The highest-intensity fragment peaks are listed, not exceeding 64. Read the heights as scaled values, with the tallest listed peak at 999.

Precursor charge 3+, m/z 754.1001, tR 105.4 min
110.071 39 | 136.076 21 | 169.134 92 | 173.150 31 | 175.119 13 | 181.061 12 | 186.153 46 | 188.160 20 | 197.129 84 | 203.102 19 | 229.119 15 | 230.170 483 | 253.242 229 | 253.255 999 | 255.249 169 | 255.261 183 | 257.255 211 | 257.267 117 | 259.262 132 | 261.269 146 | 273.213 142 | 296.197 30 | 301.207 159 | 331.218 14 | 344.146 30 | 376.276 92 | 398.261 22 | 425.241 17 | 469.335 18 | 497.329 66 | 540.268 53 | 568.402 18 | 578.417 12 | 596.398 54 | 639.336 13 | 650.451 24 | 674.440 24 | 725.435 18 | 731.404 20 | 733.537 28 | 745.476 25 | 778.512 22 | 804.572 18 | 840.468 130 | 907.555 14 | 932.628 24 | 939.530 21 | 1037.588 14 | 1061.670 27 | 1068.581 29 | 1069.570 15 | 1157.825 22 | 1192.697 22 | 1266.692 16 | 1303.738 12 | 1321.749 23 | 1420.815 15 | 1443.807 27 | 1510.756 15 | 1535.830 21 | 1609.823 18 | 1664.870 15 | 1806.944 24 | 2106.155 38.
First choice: (tmt)-APVVEDVEMEQAK(tmt)K(tmt) (0.99)
Mods: a TMT 6/10/11-plex tag on the N-terminus, a TMT 6/10/11-plex tag on K13 and a TMT 6/10/11-plex tag on K14; Formula: C91[13C]12H173N20[15N]3O30S; Theoretical neutral mass: 2259.2753 Da; Error: +1.4 ppm; Backbone bonds with an ion: 13 of 13; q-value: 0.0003
What each peak is:
* 230.170 = whole tag
* 273.213 = a1
* 296.197 = internal PVV
* 301.207 = b1
* 344.146 = internal VED
* 376.276 = y1
* 398.261 = b2
* 425.241 = internal PVVE
* 469.335 = a3
* 497.329 = b3
* 540.268 = internal PVVED
* 568.402 = a4
* 596.398 = b4
* 639.336 = internal PVVEDV
* 725.435 = b5
* 733.537 = y2
* 804.572 = y3
* 840.468 = b6
* 932.628 = y4
* 939.530 = b7
* 1061.670 = y5
* 1068.581 = b8
* 1192.697 = y6
* 1303.738 = y7-H2O
* 1321.749 = y7
* 1420.815 = y8
* 1510.756 = b12-NH3
* 1535.830 = y9
* 1664.870 = y10

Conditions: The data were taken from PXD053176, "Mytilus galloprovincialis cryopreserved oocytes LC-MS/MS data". The specimen is from Mytilus galloprovincialis. Recorded for this sample: material: oocytes; multiplexed conditions: seawater control, DMSO 1.5 M, ethylene glycol 1.5 M, each cryoprotectant with flash freezing or monitored slow freezing; fraction: 4. Cleavage enzyme: trypsin. Measurements were performed with LTQ Orbitrap Elite as the instrument.